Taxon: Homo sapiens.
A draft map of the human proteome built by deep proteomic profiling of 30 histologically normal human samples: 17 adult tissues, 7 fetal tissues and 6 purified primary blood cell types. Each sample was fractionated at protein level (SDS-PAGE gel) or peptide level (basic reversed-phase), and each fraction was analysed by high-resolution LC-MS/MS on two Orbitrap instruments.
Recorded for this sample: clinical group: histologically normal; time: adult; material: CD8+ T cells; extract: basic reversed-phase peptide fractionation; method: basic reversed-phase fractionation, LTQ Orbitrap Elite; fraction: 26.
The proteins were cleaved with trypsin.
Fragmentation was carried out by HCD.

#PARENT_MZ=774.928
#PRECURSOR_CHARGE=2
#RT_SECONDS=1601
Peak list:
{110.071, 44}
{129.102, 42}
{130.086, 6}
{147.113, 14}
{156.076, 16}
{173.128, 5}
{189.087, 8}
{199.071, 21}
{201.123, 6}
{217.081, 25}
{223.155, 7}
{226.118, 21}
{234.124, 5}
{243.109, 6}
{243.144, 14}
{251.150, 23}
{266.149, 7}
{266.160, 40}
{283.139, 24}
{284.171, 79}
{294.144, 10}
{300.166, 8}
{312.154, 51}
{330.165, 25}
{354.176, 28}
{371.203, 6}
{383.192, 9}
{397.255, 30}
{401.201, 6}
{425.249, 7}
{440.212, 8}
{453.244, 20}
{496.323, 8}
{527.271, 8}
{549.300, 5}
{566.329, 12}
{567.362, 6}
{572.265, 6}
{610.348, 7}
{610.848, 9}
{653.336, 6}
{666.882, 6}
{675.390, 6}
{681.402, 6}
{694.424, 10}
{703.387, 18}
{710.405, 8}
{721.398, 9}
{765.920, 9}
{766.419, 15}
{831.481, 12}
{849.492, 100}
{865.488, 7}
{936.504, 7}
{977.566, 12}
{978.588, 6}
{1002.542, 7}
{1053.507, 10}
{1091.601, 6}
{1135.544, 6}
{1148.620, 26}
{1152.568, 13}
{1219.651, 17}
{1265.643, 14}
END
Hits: {"ESLAGNKPANAVLHK": 0.99}
PTMs: none | Observed mass: 1547.841 Da | Order not shown by the fragments: G5-N6, P8-A9
Peak labels: 110.071 Imm-H; 129.102 y1-H2O; 130.086 y1-NH3; 147.113 y1; 173.128 int SL-CO; 189.087 a2; 199.071 b2-H2O; 201.123 int SL; 217.081 b2; 223.155 int LH-CO; 243.109 int AGN; 243.144 int NK; 251.150 int LH; 266.160 y2-H2O; 283.139 int PAN; 284.171 y2; 300.166 int GNK; 312.154 b3-H2O; 330.165 b3; 354.176 int PANA; 371.203 int AGNK; 383.192 b4-H2O; 397.255 y3; 401.201 b4; 425.249 y8^2; 440.212 b5-H2O; 453.244 int PANAV; 496.323 y4; 527.271 b11^2; 566.329 int PANAVL; 567.362 y5; 572.265 b6; 610.348 y12^2; 610.848 y12^2 isotope; 681.402 y6; 710.405 y14^2; 765.920 parent-H2O^2; 766.419 parent-NH3^2; 849.492 y8